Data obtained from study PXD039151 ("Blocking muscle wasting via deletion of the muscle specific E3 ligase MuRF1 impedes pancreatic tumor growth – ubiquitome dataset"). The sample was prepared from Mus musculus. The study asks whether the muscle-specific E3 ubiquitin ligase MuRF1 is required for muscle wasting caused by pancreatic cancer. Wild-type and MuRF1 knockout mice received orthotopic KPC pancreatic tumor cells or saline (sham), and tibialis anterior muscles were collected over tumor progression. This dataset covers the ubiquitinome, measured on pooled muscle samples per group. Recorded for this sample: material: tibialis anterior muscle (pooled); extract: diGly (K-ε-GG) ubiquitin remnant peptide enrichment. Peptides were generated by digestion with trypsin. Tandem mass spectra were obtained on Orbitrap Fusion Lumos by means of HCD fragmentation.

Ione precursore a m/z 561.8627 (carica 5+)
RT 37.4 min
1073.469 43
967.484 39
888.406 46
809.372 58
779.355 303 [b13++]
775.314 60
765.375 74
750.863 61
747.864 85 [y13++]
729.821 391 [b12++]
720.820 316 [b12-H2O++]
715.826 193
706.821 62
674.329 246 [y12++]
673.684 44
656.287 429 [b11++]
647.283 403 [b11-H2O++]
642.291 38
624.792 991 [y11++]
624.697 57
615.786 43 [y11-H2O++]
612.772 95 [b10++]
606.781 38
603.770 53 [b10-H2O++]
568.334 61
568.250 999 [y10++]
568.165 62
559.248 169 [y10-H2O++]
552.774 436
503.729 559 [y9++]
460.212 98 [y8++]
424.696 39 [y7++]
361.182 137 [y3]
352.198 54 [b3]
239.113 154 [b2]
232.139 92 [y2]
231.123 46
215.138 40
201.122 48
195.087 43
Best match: THIEQRPDC(+57.02)SSFVIESAERSDEGR 99%
PTMs: carbamidomethylation on C9; Elemental formula: C114H181N37O44S; Calculated mass: 2804.2784 Da; Precursor mass error: -0.5 ppm; Matched intensity: 79%; Cleavages seen: 12 of 23; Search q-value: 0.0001; Protein's organism: Mus musculus; Neutral mass: 2804.277 Da; Stretches of unproven order: T1-H2, E4-S10, E18-D21, G23-R24